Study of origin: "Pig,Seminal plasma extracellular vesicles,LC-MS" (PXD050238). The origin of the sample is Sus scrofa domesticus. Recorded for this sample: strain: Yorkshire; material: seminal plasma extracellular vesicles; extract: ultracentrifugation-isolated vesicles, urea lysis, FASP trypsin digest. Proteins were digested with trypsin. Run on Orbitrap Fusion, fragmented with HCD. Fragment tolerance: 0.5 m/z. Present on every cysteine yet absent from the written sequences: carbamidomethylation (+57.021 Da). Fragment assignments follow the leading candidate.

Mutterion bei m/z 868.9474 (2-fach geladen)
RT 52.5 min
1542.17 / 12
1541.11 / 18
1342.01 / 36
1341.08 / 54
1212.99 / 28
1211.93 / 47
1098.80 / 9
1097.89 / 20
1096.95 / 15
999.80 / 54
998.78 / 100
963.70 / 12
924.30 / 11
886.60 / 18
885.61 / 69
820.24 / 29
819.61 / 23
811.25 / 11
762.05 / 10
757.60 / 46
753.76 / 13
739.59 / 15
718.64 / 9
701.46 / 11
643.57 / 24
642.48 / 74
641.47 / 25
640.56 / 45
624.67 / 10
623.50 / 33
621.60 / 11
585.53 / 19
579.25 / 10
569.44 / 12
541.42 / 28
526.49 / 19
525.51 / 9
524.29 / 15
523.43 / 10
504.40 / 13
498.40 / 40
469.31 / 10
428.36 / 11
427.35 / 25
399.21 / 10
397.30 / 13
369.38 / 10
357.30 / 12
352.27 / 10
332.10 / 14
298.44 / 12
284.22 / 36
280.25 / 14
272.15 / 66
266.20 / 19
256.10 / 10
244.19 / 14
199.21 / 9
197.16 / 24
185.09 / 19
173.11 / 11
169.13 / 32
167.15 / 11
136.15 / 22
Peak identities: 272.15 is y2 +PR | 498.40 is y4 +PE | 585.53 is y5 +S | 642.48 is y6 +G | 757.60 is y7 +D | 885.61 is y8 +Q | 998.78 is y9 +L | 1097.89 is y10 +V | 1211.93 is y11 +N | 1341.08 is y12 +E | 1541.11 is y14 +SI | 819.61 is y15^2+ +P | 197.16 is b2 +VP | 284.22 is b3 +S | 397.30 is b4 +I | 526.49 is b5 +E | 640.56 is b6 +N | 739.59 is b7 +V | 266.20 is b3-H2O | 623.50 is b6-NH3 | 963.70 is b9-NH3 | 169.13 is a2 | 369.38 is a4 | 624.67 is b6-NH3 M+1 | 641.47 is b6 M+1 | 643.57 is y6 M+1 | 886.60 is y8 M+1 | 999.80 is y9 M+1 | 1098.80 is y10 M+1 | 1212.99 is y11 M+1 | 1342.01 is y12 M+1 | 1542.17 is y14 M+1
Proposed peptide: VPSIENVLQDGSPEPR 0.99
Calculated mass: 1735.8741 Da
Matched intensity: 71%
Protein match: E3 ubiquitin-protein ligase (MGRN1, A0A8D1C090)
Protein positions: 505-520
Precursor neutral mass: 1735.880 Da
Order not fixed by the main ion series: P13-E14, P15-R16